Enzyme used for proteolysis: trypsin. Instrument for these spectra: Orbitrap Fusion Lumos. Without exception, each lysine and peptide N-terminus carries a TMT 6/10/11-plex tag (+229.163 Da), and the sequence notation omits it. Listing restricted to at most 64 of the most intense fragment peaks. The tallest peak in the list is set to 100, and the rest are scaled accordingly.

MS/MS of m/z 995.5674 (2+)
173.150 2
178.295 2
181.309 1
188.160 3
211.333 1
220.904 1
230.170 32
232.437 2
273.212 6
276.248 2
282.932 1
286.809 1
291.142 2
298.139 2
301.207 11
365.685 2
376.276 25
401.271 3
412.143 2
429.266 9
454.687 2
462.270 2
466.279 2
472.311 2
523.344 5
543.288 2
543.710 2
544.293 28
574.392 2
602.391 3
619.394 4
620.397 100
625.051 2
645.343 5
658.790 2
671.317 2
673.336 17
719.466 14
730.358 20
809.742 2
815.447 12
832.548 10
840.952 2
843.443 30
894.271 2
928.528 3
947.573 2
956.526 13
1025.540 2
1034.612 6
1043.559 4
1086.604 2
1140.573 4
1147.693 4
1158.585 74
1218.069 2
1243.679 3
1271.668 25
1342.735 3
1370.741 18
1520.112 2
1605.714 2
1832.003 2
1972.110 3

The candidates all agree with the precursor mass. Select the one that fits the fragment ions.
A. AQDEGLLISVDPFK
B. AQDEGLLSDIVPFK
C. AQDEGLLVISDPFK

Pick B, AQDEGLLSDIVPFK. Count of matched b and y ions: 13 for A, 19 for B and 13 for C.

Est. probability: 0.99
Interpreted peaks: 620.397 (y3); 1158.585 (b9); 230.170 (tag ion); 843.443 (b6); 544.293 (b3); 376.276 (y1); 1271.668 (b10); 730.358 (b5); 1370.741 (b11); 673.336 (b4); 719.466 (y4); 956.526 (b7); 815.447 (a6); 301.207 (b1); 832.548 (y5); 429.266 (b2); 273.212 (a1); 1034.612 (y7); 523.344 (y2); 645.343 (a4); 1147.693 (y8); 1140.573 (b9-H2O); 1043.559 (b8); 928.528 (a7); 401.271 (a2); 1243.679 (a10); 602.391 (y3-H2O); 1342.735 (a11); 947.573 (y6); 1025.540 (b8-H2O)